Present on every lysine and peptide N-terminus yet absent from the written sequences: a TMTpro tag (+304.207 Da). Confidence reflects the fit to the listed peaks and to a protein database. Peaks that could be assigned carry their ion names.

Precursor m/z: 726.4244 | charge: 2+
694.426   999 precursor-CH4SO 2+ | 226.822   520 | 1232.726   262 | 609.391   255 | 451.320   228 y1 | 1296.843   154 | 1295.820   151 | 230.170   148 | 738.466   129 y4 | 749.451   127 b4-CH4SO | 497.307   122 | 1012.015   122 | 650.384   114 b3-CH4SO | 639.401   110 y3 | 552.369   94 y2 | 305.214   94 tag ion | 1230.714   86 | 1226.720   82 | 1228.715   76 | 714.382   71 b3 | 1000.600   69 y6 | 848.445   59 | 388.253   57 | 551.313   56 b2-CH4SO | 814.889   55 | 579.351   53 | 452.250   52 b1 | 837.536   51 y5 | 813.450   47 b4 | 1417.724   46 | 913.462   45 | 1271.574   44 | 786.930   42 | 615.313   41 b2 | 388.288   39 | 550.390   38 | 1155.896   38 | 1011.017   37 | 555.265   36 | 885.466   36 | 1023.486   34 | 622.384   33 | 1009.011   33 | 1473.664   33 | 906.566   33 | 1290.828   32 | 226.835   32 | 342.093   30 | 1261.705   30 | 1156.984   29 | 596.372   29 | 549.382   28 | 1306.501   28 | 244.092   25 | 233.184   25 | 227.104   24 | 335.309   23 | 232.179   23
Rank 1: M[Oxidation]YVVSTK (prob. 99%)
PTMs: oxidation on M1 | Molecular formula: C53[13C]14H112N10[15N]4O18S | Theoretical neutral mass: 1450.8351 Da | Mass error: -0.6 ppm | Explained intensity: 42% | Cleavages seen: 6 of 6 | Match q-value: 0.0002 | Measured neutral mass: 1450.834 Da | Stretches of unproven order: none

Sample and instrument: Digestion protease: trypsin. For these measurements the instrument was Orbitrap Fusion Lumos.